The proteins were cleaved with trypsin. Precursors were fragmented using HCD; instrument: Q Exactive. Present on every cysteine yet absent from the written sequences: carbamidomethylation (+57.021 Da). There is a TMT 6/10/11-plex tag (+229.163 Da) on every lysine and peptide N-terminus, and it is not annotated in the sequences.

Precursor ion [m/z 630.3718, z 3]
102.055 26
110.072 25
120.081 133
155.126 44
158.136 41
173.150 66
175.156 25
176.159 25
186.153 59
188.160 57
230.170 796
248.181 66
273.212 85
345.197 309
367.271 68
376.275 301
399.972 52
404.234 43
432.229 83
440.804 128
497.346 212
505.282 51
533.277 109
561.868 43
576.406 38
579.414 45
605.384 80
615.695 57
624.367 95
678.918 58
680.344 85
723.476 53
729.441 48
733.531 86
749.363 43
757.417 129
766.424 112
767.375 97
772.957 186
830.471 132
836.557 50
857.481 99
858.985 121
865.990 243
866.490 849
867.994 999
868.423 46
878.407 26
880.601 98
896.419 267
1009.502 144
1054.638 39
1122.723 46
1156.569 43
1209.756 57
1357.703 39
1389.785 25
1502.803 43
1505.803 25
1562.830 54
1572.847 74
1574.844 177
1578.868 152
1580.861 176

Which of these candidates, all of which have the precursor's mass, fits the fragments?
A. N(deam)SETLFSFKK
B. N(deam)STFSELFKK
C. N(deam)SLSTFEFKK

Chosen: B (N(deam)STFSELFKK).

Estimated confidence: secure
Fragment annotation: [(102.06, "E immonium"), (120.08, "F immonium"), (230.17, "whole tag"), (345.20, "b1"), (367.27, "y2^2+"), (376.28, "y1"), (404.23, "a2"), (432.23, "b2"), (440.80, "y3^2+"), (497.35, "y4^2+"), (505.28, "a3"), (533.28, "b3"), (561.87, "y5^2+"), (605.38, "y6^2+"), (624.37, "p-H2O^3+"), (678.92, "y7^2+"), (680.34, "b4"), (729.44, "y8^2+"), (733.53, "y2"), (749.36, "b5-H2O"), (757.42, "b9^2+"), (767.38, "b5"), (772.96, "y9^2+"), (868.42, "a6"), (878.41, "b6-H2O"), (880.60, "y3"), (896.42, "b6"), (1009.50, "b7"), (1122.72, "y5"), (1156.57, "b8"), (1209.76, "y6")]